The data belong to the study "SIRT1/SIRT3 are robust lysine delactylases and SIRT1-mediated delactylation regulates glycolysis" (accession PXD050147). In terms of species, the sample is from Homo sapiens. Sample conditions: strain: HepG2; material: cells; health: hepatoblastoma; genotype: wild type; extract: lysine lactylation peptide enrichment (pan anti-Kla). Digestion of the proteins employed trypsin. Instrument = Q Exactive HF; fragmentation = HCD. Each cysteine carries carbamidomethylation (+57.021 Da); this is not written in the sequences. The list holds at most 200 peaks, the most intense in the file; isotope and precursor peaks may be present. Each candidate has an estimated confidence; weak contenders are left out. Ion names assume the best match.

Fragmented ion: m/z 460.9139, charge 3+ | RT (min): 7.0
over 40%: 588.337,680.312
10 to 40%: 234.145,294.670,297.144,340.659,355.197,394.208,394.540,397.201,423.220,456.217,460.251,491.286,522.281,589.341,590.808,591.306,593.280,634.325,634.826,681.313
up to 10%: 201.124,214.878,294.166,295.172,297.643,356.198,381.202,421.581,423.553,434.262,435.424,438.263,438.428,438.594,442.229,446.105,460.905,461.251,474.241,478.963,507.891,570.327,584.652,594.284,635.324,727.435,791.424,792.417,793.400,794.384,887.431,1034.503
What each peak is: y2 234.145; y3 434.262; y4 491.286; y5 588.337; y5^2 294.670; y9^2 522.281; y10^2 590.808; y10^3 394.208; y11^2 634.325; y11^3 423.220; b2 201.124; b7 793.400; b7^2 397.201; b9^2 474.241; y5-H2O 570.327; int HR 294.166; int PGK[Lactyl] 355.197; int SHR 381.202; int PGK[Lactyl]S 442.229; y5^2 isotope 295.172; int PGK[Lactyl] isotope 356.198; y10^3 isotope 394.540; y11^3 isotope 423.553; y5 isotope 589.341; y10^2 isotope 591.306; y11^2 isotope 634.826; y11^2 2nd isotope 635.324
Possible sequences:
- LSHRPSDPGK[Lactyl]SK - 90%
Formula: C58H97N19O20
Calculated mass: 1379.7157 Da
Precursor error: +3.0 ppm
Share of listed intensity explained: 61%
Cleavages seen: 7 of 11
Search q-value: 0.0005
Precursor neutral mass: 1379.720 Da
Order taken from the database: R4-D7, S11-K12